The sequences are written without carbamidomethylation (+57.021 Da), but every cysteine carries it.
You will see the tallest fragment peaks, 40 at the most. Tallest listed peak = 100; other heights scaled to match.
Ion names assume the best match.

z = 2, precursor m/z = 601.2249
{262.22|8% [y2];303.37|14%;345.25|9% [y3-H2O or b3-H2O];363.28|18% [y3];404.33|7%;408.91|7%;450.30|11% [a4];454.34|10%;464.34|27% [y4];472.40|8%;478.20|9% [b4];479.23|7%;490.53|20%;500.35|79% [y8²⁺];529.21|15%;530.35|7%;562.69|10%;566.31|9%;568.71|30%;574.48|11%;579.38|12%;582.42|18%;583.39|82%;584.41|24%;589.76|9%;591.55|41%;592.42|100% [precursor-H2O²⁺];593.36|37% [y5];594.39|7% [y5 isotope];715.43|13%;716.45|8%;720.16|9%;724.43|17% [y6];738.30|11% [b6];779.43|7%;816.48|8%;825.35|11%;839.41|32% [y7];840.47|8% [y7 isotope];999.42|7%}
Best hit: DSCDMETTSR [99%]
Modifications: only the fixed ones | Precursor mass error: -2.9 ppm | Share of listed intensity explained: 48% | Bond coverage: 7 of 9 | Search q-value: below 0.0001 | Measured neutral mass: 1200.435 Da

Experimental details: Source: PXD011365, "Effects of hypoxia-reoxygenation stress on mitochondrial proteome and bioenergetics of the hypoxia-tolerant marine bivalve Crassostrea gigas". Sample source (organism): Magallana gigas. Recorded for this sample: material: gill mitochondria; extract: phosphoprotein-enriched mitochondrial proteins. The peptides result from digestion with trypsin. Fragments were measured at unit resolution, so match them within 0.5 m/z.